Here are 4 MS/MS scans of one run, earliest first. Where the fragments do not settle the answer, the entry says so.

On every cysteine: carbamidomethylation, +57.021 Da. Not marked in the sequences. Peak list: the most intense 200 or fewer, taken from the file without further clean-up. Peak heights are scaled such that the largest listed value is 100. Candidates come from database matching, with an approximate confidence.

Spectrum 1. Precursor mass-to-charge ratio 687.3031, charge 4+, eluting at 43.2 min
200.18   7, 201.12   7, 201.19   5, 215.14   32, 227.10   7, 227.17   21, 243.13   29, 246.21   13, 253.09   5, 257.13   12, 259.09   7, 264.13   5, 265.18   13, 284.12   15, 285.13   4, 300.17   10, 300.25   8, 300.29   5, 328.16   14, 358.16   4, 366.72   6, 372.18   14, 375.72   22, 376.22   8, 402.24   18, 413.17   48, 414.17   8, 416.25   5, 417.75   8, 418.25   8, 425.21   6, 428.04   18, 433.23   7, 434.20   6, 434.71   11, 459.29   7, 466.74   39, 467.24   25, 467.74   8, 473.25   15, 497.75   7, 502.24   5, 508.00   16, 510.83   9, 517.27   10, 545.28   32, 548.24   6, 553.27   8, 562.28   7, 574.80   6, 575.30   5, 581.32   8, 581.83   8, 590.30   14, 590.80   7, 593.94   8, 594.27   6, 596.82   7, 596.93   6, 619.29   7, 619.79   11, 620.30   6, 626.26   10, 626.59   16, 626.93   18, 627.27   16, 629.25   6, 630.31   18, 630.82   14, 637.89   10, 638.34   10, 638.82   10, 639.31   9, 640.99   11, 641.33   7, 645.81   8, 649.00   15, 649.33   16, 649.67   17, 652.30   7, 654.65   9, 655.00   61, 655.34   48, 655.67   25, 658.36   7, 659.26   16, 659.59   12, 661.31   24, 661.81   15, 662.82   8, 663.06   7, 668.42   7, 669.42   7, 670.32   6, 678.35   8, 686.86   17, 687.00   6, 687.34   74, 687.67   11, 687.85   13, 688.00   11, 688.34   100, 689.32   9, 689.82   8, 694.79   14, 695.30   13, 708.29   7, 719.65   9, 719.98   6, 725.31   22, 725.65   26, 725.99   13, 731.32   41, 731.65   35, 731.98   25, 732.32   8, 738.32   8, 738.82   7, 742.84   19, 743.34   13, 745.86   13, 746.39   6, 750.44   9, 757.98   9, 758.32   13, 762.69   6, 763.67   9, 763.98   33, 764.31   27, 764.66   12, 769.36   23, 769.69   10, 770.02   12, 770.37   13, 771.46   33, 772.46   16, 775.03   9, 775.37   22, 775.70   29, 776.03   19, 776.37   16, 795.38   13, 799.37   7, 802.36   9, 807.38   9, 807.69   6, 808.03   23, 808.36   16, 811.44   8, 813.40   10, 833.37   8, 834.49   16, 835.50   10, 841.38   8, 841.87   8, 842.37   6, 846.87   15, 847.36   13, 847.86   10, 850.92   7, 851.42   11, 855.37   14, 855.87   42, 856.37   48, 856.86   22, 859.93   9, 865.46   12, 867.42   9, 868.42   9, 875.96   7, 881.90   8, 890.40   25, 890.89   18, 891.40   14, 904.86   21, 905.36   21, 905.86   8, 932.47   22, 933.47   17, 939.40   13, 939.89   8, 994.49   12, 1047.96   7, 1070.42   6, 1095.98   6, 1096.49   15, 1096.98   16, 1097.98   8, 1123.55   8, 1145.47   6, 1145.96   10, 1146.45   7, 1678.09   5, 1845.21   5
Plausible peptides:
1) LLK(+4)PGEEPS(ph)EYT(ph)DEEDTK(+4)DHNK(+4), probability 90%
Precursor neutral mass: 2745.183 Da
Assigned peaks: 227.17: b(2); 265.18: y(2); 366.72: y(6)-H2O²⁺; 375.72: y(6)²⁺; 376.22: y(6)²⁺ isotope; 402.24: y(3); 433.23: y(7)²⁺; 497.75: y(8)²⁺; 517.27: y(4); 553.27: y(9)-H2O²⁺; 562.28: y(9)²⁺; 619.79: y(10)²⁺; 659.26: y(15)³⁺; 661.31: y(11)-H3PO4²⁺; 661.81: y(11)-H3PO4²⁺ isotope; 742.84: y(12)-H3PO4²⁺; 743.34: y(12)-H3PO4²⁺ isotope; 750.44: y(6); 771.46: b(7); 865.46: y(7); 939.40: y(15)-H3PO4²⁺; 939.89: y(15)-H3PO4²⁺ isotope; 994.49: y(8); 1123.55: y(9); 1145.47: y(19)-H3PO4²⁺

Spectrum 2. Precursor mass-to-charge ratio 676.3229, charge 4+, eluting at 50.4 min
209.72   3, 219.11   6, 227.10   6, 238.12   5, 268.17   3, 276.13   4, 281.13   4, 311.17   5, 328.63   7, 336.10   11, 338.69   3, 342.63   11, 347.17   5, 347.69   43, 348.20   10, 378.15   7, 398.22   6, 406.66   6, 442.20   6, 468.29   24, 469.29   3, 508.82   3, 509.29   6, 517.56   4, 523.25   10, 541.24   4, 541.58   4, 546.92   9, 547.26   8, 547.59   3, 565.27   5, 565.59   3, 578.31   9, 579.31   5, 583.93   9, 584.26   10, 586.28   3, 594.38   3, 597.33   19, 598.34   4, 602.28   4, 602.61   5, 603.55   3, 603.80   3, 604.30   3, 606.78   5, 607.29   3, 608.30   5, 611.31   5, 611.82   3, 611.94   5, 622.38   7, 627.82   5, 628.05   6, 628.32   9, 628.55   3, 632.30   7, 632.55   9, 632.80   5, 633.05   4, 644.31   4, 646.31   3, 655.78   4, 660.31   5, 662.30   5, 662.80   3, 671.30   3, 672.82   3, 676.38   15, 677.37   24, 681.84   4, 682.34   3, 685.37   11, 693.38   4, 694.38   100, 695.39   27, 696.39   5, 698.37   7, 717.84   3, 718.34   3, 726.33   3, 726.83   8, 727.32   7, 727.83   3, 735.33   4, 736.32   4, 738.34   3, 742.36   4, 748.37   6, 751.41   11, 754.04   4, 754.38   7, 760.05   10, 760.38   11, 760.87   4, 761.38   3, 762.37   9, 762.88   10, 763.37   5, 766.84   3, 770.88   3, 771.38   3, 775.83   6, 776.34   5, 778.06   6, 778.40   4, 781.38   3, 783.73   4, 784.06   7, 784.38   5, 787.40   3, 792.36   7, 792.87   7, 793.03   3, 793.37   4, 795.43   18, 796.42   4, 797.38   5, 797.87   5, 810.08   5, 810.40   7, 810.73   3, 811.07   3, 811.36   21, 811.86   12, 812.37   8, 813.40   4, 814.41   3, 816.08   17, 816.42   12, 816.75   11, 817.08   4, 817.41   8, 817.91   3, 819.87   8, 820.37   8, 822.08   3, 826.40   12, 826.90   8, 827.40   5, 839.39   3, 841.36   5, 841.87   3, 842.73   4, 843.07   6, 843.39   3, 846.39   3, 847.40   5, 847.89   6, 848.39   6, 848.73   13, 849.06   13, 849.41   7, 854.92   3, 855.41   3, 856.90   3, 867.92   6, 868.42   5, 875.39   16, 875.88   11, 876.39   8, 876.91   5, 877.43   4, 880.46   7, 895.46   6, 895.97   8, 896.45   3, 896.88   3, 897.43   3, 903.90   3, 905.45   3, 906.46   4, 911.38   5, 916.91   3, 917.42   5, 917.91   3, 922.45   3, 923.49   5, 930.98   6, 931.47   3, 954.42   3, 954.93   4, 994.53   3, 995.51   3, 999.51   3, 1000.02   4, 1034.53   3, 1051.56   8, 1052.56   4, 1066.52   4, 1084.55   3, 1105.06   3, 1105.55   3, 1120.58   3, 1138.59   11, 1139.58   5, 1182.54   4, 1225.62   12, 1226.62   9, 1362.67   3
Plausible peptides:
1) S(ph)APASPNHAGVLSAHSSGAQTPESLSR(+6), probability 50%
2) SAPAS(ph)PNHAGVLSAHSSGAQTPESLSR(+6), probability 50%
Precursor neutral mass: 2701.262 Da
Assigned peaks (best match): 238.12: b(3)-H3PO4; 268.17: y(2); 336.10: b(3); 338.69: y(6)-H2O²⁺; 347.69: y(6)²⁺; 348.20: y(6)²⁺ isotope; 398.22: y(7)²⁺; 468.29: y(4); 469.29: y(4) isotope; 578.31: y(17)³⁺; 597.33: y(5); 598.34: y(5) isotope; 604.30: y(12)-H2O²⁺; 662.30: b(14)-NH3²⁺; 662.80: b(14)-NH3²⁺ isotope; 681.84: y(13)²⁺; 682.34: y(13)²⁺ isotope; 694.38: y(6); 695.39: y(6) isotope; 696.39: y(6) 2nd isotope; 760.87: y(15)²⁺; 761.38: y(15)²⁺ isotope; 778.40: y(7)-NH3; 795.43: y(7); 812.37: b(25)³⁺; 822.08: y(25)³⁺; 895.46: y(18)²⁺; 906.46: y(8)-NH3; 923.49: y(8); 930.98: y(19)²⁺; 931.47: y(19)²⁺ isotope; 954.42: b(20)²⁺; 954.93: b(20)²⁺ isotope; 994.53: y(9); 999.51: y(20)²⁺; 1000.02: y(20)²⁺ isotope; 1034.53: y(10)-NH3; 1051.56: y(10); 1052.56: y(10) isotope; 1084.55: b(12)-H3PO4; 1105.06: y(22)²⁺; 1105.55: y(22)²⁺ isotope; 1120.58: y(11)-H2O; 1138.59: y(11); 1139.58: y(11) isotope; 1182.54: b(12); 1225.62: y(12); 1226.62: y(12) isotope; 1362.67: y(13)

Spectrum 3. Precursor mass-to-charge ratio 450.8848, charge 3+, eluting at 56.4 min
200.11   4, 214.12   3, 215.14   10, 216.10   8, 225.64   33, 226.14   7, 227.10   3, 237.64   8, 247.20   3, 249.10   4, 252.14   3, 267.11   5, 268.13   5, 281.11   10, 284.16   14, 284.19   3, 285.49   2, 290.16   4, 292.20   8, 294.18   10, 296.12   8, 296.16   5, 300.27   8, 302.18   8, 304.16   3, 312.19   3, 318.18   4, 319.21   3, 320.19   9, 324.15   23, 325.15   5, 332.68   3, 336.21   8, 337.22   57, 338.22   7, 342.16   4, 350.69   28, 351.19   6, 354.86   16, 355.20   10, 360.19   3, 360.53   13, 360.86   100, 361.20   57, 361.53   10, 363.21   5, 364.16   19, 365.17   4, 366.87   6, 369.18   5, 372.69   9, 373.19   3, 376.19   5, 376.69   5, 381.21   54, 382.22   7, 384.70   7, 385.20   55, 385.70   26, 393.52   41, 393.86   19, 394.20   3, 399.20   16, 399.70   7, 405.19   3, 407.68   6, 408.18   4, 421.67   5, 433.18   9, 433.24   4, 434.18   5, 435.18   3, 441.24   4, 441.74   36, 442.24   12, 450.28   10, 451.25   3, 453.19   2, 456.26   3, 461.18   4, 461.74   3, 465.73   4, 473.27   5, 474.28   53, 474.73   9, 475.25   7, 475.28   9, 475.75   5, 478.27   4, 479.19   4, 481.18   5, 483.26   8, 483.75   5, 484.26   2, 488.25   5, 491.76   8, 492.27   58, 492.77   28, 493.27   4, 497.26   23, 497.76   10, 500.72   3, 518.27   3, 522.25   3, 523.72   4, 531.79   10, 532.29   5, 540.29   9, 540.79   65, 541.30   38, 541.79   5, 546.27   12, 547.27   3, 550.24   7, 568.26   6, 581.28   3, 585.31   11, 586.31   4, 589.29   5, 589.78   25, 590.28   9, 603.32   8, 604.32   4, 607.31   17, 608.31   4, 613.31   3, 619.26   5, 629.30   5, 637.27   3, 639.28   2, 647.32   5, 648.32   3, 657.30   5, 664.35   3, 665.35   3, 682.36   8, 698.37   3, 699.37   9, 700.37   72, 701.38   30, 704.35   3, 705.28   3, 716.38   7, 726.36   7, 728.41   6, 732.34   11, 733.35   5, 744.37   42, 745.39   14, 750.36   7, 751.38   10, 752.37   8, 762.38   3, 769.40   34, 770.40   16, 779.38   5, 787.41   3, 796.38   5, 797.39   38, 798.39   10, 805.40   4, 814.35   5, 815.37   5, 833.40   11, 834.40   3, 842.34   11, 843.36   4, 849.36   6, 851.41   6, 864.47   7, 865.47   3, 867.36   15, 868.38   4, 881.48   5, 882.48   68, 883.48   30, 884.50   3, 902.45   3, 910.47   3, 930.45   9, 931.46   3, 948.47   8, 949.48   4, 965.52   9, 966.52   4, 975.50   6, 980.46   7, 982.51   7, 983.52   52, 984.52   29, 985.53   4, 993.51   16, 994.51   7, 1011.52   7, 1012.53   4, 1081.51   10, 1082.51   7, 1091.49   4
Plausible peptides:
1) TAPTLS(ph)PEHWK(+4), probability 99%
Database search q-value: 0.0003
Precursor neutral mass: 1349.633 Da
Assigned peaks: 215.14: int TL; 227.10: int PE; 237.64: y(3)²⁺; 249.10: int EH-H2O; 252.14: b(3)-H2O; 267.11: int EH; 294.18: int PTL-H2O; 312.19: int PTL; 320.19: y(2)-NH3; 324.15: int HW; 325.15: int HW isotope; 337.22: y(2); 338.22: y(2) isotope; 350.69: y(5)²⁺; 351.19: y(5)²⁺ isotope; 364.16: int PEH; 365.17: int PEH isotope; 385.20: y(6)-H3PO4²⁺; 385.70: y(6)-H3PO4²⁺ isotope; 393.52: y(9)³⁺; 393.86: y(9)³⁺ isotope; 441.74: y(7)-H3PO4²⁺; 442.24: y(7)-H3PO4²⁺ isotope; 453.19: int EHW; 456.26: y(3)-H2O; 474.28: y(3); 475.28: y(3) isotope; 479.19: int PTLS(ph); 492.27: y(8)-H3PO4²⁺; 492.77: y(8)-H3PO4²⁺ isotope; 493.27: y(8)-H3PO4²⁺ 2nd isotope; 540.79: y(9)-H3PO4²⁺; 541.30: y(9)-H3PO4²⁺ isotope; 550.24: int PEHW; 585.31: y(4)-H2O; 586.31: y(4)-H2O isotope; 589.78: y(9)²⁺; 590.28: y(9)²⁺ isotope; 603.32: y(4); 604.32: y(4) isotope; 682.36: y(5)-H2O; 700.37: y(5); 701.38: y(5) isotope; 769.40: y(6)-H3PO4; 770.40: y(6)-H3PO4 isotope; 849.36: y(6)-H2O; 867.36: y(6); 882.48: y(7)-H3PO4; 883.48: y(7)-H3PO4 isotope; 980.46: y(7); 983.52: y(8)-H3PO4; 984.52: y(8)-H3PO4 isotope; 985.53: y(8)-H3PO4 2nd isotope; 1081.51: y(8); 1082.51: y(8) isotope

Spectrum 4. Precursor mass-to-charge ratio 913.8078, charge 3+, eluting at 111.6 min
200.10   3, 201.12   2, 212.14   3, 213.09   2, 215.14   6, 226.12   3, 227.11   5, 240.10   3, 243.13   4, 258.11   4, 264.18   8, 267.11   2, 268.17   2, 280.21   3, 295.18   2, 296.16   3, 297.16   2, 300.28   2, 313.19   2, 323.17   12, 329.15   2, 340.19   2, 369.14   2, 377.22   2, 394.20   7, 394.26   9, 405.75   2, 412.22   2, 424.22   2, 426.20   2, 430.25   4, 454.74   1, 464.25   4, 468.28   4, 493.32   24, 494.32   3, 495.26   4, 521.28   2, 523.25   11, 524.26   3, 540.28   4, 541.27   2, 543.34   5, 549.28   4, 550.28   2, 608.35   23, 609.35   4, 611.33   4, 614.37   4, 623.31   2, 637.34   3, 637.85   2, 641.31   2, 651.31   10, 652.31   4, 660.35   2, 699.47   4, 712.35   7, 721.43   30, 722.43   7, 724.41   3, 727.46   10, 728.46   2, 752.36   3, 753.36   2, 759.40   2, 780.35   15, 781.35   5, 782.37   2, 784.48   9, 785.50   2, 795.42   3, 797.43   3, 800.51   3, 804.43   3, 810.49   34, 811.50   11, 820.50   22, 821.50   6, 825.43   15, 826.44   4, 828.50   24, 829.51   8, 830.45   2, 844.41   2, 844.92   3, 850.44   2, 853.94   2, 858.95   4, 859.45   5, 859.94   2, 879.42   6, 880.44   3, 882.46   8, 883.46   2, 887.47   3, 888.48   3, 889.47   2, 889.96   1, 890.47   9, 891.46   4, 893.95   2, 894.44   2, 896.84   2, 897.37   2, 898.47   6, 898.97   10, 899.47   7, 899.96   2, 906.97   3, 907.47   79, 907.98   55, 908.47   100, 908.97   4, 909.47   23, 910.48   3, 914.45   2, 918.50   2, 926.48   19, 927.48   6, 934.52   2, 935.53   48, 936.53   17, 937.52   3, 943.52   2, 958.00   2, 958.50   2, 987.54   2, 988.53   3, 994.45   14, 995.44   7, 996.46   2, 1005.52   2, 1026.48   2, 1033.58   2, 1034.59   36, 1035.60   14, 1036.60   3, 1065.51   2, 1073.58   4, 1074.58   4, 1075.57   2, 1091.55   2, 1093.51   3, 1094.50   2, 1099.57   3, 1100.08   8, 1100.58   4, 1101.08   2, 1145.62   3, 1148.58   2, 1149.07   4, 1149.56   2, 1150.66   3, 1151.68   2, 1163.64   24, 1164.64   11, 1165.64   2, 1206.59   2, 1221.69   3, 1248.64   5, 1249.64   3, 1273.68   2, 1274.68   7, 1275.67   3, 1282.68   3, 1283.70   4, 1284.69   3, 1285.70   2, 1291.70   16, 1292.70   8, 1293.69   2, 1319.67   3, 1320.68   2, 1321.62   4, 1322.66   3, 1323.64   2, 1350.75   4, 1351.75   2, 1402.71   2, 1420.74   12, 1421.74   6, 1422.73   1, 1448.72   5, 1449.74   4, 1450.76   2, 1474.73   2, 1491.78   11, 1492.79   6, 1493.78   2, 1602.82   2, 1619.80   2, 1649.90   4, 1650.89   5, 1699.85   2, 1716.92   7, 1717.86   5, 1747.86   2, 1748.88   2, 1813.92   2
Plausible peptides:
1) R(+6)TPS(ph)LALTPPQAEQEVDVLDVNVR(+6), probability 90%
2) R(+6)T(ph)PSLALTPPQAEQEVDVLDVNVR(+6), probability 5%
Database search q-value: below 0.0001
Precursor neutral mass: 2738.402 Da
Assigned peaks (best match): 200.10: int QA; 215.14: int LT; 226.12: int PQ; 240.10: int EQ-H2O; 258.11: int EQ; 264.18: b(2); 280.21: y(2); 296.16: y(5)-NH3²⁺; 297.16: int PQA; 313.19: int VNV; 323.17: int PPQ; 329.15: int QAE; 377.22: y(3)-NH3; 424.22: int TPPQ; 426.20: int PQAE; 430.25: b(4)-H3PO4; 454.74: b(8)-H2O²⁺; 493.32: y(4); 494.32: y(4) isotope; 523.25: int PPQAE; 524.26: int PPQAE isotope; 543.34: b(5)-H3PO4; 608.35: y(5); 609.35: y(5) isotope; 614.37: b(6)-H3PO4; 637.34: y(11)-H2O²⁺; 641.31: b(5); 651.31: int PPQAEQ; 652.31: int PPQAEQ isotope; 660.35: b(12)²⁺; 712.35: b(6); 721.43: y(6); 722.43: y(6) isotope; 727.46: b(7)-H3PO4; 728.46: b(7)-H3PO4 isotope; 797.43: a(7); 804.43: b(15)-H3PO4²⁺; 820.50: y(7); 821.50: y(7) isotope; 825.43: b(7); 828.50: b(8)-H3PO4; 829.51: b(8)-H3PO4 isotope; 844.41: b(15)-H2O²⁺; 850.44: y(15)-NH3²⁺; 858.95: y(15)²⁺; 859.45: y(15)²⁺ isotope; 859.94: y(15)²⁺ 2nd isotope; 893.95: b(16)-H2O²⁺; 898.47: y(16)-H2O²⁺; 898.97: y(16)-NH3²⁺; 899.47: y(16)-NH3²⁺ isotope; 899.96: y(16)-NH3²⁺ 2nd isotope; 907.47: y(16)²⁺; 907.98: y(16)²⁺ isotope; 908.47: b(8)-H2O; 909.47: b(8)-H2O isotope; 910.48: b(8)-H2O 2nd isotope; 918.50: y(8)-NH3; 926.48: b(8); 927.48: b(8) isotope; 935.53: y(8); 936.53: y(8) isotope; 937.52: y(8) 2nd isotope; 958.00: y(17)²⁺; 958.50: y(17)²⁺ isotope; 1005.52: b(9)-H2O; 1034.59: y(9); 1035.60: y(9) isotope; 1036.60: y(9) 2nd isotope; 1145.62: y(10)-H2O; 1150.66: b(11)-H3PO4; 1151.68: b(11)-H3PO4 isotope; 1163.64: y(10); 1164.64: y(10) isotope; 1165.64: y(10) 2nd isotope; 1221.69: b(12)-H3PO4; 1248.64: b(11); 1249.64: b(11) isotope; 1273.68: y(11)-H2O; 1274.68: y(11)-NH3; 1275.67: y(11)-NH3 isotope; 1291.70: y(11); 1292.70: y(11) isotope; 1319.67: b(12); 1320.68: b(12) isotope; 1350.75: b(13)-H3PO4; 1351.75: b(13)-H3PO4 isotope; 1420.74: y(12); 1421.74: y(12) isotope; 1448.72: b(13); 1491.78: y(13); 1492.79: y(13) isotope; 1493.78: y(13) 2nd isotope; 1699.85: y(15)-NH3

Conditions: Organism: Homo sapiens. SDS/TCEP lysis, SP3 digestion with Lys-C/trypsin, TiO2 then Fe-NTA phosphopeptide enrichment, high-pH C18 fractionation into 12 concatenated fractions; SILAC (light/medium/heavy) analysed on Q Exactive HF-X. Sample conditions: strain: Jurkat (CD22BBz CAR clone) co-incubated with NALM6; material: cells; time: 15 min co-incubation; extract: phosphopeptides (TiO2 and Fe-NTA enrichment); fraction: high pH fraction 5. The digest was prepared with trypsin. How were the spectra acquired? On Q Exactive HF-X, using HCD.